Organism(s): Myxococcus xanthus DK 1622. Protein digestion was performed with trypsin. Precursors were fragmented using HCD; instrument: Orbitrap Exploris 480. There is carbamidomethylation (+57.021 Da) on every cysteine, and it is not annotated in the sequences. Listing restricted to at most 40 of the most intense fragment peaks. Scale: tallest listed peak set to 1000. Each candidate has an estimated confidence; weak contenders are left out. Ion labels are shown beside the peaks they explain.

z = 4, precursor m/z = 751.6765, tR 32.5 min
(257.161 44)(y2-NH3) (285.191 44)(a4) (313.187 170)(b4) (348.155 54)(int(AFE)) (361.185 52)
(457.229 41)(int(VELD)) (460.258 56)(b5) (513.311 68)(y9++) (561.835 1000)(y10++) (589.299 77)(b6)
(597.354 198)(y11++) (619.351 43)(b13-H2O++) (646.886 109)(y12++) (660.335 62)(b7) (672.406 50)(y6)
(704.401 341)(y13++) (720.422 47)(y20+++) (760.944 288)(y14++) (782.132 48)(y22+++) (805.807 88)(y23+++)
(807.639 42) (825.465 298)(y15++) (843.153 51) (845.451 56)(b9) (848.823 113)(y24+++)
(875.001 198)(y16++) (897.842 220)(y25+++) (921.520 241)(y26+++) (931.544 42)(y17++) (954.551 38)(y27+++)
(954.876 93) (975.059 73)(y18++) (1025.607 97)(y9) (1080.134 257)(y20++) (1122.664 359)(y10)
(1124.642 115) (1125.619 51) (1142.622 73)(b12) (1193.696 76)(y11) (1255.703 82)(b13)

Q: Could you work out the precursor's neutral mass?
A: By the relation M = (m/z − 1.00728) × 4, M is 3002.677 Da.

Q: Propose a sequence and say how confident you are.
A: AAVAFEAGKPLSIVELDVAPPQKGEVLVR
P(correct): 0.99

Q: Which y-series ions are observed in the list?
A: y6, y9, y10, y11, y12, y13, y14, y15, y16, y17, y18, y20, y22, y23, y24, y25, y26 and y27.

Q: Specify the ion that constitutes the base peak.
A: m/z 561.835 is identified as y10++, representing the last 10 residues (PPQKGEVLVR), charge 2+.

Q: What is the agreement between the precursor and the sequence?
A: A theoretical m/z of 751.6774 puts the error at -1.2 ppm.

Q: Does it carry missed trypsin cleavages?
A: Total missed: 1 (after K23).